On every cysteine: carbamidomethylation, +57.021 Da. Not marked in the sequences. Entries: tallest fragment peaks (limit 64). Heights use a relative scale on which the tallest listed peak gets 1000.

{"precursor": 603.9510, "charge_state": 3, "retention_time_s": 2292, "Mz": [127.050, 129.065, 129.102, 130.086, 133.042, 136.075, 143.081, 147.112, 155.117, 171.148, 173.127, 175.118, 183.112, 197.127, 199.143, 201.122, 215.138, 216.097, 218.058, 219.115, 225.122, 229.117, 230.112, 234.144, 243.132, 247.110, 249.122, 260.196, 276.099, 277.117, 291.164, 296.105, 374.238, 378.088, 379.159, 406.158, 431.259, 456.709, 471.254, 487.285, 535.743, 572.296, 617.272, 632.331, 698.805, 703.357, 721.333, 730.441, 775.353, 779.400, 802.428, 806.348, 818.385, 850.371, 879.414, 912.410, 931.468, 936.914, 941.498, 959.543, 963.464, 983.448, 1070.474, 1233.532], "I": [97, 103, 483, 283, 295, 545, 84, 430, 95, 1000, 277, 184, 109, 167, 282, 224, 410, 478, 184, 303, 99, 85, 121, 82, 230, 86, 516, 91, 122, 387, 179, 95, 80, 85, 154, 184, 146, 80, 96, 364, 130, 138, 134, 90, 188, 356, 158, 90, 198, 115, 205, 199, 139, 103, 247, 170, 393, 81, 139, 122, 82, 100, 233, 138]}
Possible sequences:
  VVTNYYSAHDNDGNLK (0.99)
Mods: none | Calculated monoisotopic mass: 1808.8329 Da | Precursor mass error: -1.0 ppm | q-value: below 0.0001 | Measured neutral mass: 1808.831 Da | Order not shown by the fragments: T3-N4, D10-D12
Fragment ions:
129.102  y1-H2O
130.086  y1-NH3
136.075  Imm-Y
147.112  y1
171.148  a2
199.143  b2
260.196  y2
374.238  y3
379.159  int TNY
431.259  y4
456.709  y8++
535.743  y10++
617.272  y11++
698.805  y12++
775.353  y7
806.348  y14++
912.410  y8
983.448  y9
1070.474  y10
1233.532  y11

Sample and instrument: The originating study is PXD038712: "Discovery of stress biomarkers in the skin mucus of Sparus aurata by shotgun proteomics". Sample origin: Sparus aurata. Experimental condition: material: skin mucus; treatment: hypoxia. Digestion: trypsin. Measured on Q Exactive.